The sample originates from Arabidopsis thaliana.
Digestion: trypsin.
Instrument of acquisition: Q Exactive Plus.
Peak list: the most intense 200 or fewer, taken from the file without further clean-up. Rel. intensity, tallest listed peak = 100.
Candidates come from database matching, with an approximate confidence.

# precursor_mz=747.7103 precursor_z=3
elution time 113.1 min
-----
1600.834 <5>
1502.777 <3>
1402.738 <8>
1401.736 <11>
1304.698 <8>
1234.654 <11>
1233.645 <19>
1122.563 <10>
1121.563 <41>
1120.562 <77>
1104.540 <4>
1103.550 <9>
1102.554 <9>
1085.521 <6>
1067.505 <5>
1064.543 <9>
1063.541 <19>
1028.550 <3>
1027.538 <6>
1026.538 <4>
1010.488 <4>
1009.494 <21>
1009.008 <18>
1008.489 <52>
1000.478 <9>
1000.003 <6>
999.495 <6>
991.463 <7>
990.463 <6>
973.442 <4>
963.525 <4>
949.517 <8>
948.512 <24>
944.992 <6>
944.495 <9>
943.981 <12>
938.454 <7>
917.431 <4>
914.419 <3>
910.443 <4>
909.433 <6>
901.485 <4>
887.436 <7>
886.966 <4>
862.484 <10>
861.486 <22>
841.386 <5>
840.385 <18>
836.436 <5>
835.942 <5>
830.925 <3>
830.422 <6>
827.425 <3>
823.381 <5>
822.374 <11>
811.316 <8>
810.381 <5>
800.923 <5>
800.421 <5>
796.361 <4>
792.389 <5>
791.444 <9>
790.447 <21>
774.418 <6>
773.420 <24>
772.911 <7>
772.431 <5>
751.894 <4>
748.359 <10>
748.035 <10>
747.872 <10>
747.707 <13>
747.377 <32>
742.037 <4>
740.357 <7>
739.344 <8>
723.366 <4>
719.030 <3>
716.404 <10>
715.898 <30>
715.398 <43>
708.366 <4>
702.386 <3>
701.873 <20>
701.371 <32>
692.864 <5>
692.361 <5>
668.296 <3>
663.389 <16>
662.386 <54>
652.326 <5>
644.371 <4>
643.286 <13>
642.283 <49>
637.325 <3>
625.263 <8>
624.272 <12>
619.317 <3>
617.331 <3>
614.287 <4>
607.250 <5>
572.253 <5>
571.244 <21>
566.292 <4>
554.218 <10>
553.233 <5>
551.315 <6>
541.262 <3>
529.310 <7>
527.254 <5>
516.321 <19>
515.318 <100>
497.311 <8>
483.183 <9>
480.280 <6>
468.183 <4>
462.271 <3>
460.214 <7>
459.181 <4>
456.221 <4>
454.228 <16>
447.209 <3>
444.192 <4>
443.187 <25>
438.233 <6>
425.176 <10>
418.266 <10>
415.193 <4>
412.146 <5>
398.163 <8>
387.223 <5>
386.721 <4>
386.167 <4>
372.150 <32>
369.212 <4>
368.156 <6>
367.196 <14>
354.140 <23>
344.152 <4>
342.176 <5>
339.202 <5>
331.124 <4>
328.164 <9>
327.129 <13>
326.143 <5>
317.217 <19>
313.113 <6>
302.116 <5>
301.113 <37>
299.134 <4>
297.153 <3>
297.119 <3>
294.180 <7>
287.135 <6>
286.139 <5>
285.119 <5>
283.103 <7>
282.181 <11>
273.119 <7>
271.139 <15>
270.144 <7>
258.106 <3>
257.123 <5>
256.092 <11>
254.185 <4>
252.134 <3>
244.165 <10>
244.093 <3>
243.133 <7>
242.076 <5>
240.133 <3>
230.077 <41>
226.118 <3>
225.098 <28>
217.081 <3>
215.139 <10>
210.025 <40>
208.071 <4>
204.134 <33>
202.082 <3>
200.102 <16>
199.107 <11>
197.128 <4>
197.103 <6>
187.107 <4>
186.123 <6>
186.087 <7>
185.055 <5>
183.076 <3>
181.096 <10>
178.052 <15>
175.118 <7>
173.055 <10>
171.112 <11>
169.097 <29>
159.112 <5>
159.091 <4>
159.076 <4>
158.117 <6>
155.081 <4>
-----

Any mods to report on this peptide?
No, nothing to report.

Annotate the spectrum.
515.318,y_5
1120.562,y_11
662.386,y_6
642.283,b_8
230.077,b_3
1121.563,y_11 isotope
301.113,b_4
204.134,y_2
701.371,y_14(2+)
372.150,b_5
169.097,int. AP
443.187,b_6
773.420,y_7-NH3
948.512,y_9
354.140,b_5-H2O
861.486,y_8
571.244,b_7
790.447,y_7
701.873,y_14(2+) isotope
1233.645,y_12
516.321,y_5 isotope
317.217,y_3
1063.541,y_10
840.385,b_10
200.102,int. AQ
663.389,y_6 isotope
454.228,int. PAIGD
271.139,int. AAQ
367.196,int. APTP
747.707,prec(3+)
643.286,b_8 isotope
624.272,b_8-H2O
199.107,int. PT
171.112,int. IG
822.374,b_10-H2O
1401.736,y_14
1234.654,y_12 isotope
282.181,int. PAI
173.055,b_2
862.484,y_8 isotope
748.035,prec(3+) isotope
181.096,int. PT-H2O
215.139,int. TL
418.266,y_4
554.218,b_7-NH3
1122.563,y_11 2nd isotope
425.176,b_6-H2O
1102.554,y_11-H2O
791.444,y_7 isotope
1064.543,y_10 isotope
1103.550,y_11-H2O isotope
497.311,y_5-H2O
1402.738,y_14 isotope
949.517,y_9 isotope
625.263,b_8-NH3
273.119,a_4
991.463,b_12-H2O isotope
270.144,int. APT
186.087,int. GGA
283.103,b_4-H2O
990.463,b_12-H2O
480.280,int. PTPAI
186.123,y_2-H2O
287.135,int. SAQ
774.418,y_7-NH3 isotope
835.942,y_17(2+)
339.202,int. PAIG
692.361,y_14-H2O(2+)
692.864,y_14-H2O(2+) isotope
800.421,y_16(2+)
772.431,y_7-H2O
286.139,int. IGD
553.233,b_7-H2O
841.386,b_10 isotope
800.923,y_16(2+) isotope
257.123,int. GGAA
159.112,y_3(2+)
823.381,b_10-H2O isotope
302.116,b_4 isotope
342.176,int. AAAQ
751.894,y_15(2+)
386.721,y_7-H2O(2+)
187.107,y_2-NH3
369.212,int. PTLG
415.193,a_6
1104.540,b_13-NH3
614.287,a_8
644.371,y_6-H2O
444.192,b_6 isotope
197.128,int. TL-H2O
331.124,int. GDSA
742.037,prec-NH3(3+)
159.076,int. SA
541.262,int. PAIGDS
252.134,int. APT-H2O
297.153,int. QAP
617.331,y_12(2+)
1502.777,y_15
202.082,a_3
827.425,y_17-NH3(2+)

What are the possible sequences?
{"DGGAAAQAPTPAIGDSAQFPTLGK": "99%"}

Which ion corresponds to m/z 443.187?
m/z 443.187 is identified as b_6, representing the first 6 residues (DGGAAA), charge 1+.

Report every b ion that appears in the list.
b2, b3, b4, b5, b6, b7, b8 and b10.